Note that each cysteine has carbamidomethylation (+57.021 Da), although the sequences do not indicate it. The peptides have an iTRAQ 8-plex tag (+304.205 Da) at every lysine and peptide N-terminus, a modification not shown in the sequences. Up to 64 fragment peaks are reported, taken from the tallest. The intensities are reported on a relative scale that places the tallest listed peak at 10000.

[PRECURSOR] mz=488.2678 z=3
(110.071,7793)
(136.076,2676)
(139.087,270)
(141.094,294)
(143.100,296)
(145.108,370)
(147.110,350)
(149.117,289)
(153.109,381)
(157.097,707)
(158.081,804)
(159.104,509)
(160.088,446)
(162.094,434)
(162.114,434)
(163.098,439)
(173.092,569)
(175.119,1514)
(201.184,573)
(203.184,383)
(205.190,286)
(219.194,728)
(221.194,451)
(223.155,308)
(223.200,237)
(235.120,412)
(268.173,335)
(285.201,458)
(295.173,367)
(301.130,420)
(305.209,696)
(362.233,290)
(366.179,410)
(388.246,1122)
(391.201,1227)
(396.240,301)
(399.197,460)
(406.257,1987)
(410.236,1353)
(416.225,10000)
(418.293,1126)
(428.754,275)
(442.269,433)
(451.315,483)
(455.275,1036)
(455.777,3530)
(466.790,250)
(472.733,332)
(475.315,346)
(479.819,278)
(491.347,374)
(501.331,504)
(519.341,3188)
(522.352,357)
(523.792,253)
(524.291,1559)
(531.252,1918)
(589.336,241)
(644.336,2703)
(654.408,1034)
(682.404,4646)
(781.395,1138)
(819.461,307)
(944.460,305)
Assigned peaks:
  175.119 y1
  160.088 y3++
  416.225 y4
  531.252 y5
  644.336 y6
  781.395 y7
  391.201 y7++
  944.460 y8
  472.733 y8++
  406.257 b1
  519.341 b2
  682.404 b3
  819.461 b4
  410.236 b4++
  524.291 b6++
  399.197 y4-NH3
  501.331 b2-H2O
  491.347 a2
  654.408 a3
  301.130 internal-YH
  366.179 internal-HLN(deam)
  110.071 imm(H)
  136.076 imm(Y)
Proposed sequence: TIYHLN(deam)PSGR
ID confidence: confident
Modified residues: deamidation on N6
Chemical formula: C58[13C]7H103N18[15N]O19
Error: -4.6 ppm
Intensity explained: 68%
Bonds covered: 8 of 9
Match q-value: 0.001
Observed mass: 1461.782 Da
Order taken from the database: S8-G9

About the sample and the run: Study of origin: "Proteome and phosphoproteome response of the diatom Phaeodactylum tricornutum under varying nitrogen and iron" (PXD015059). Sample: Phaeodactylum tricornutum. Conditions of this sample: material: cells. The protein sample was treated with trypsin for digestion. Data were collected on LTQ Orbitrap Velos.